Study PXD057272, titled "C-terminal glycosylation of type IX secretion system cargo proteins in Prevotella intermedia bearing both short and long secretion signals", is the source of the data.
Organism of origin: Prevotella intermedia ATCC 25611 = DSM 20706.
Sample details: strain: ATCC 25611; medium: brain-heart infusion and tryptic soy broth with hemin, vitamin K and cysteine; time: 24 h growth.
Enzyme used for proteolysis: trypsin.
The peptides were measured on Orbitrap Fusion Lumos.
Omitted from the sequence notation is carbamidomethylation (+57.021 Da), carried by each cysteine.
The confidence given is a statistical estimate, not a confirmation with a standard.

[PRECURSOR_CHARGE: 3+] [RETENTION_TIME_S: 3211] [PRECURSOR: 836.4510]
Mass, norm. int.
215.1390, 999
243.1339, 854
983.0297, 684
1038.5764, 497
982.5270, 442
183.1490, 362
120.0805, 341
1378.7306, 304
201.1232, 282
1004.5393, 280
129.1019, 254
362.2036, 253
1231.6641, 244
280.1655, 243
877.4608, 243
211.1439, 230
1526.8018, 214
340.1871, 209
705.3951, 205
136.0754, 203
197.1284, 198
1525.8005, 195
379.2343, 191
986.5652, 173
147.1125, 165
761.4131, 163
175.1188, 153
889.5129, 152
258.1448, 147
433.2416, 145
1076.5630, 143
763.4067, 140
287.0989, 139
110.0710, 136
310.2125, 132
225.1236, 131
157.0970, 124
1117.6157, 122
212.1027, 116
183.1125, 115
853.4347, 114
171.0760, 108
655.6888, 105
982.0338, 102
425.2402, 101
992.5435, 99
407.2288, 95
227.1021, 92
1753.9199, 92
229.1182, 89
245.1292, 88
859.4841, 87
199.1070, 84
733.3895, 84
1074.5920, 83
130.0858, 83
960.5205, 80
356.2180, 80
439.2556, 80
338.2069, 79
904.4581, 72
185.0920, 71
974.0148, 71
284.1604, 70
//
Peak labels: no ion series assigned
Match: unknown
Measured neutral mass: 2506.331 Da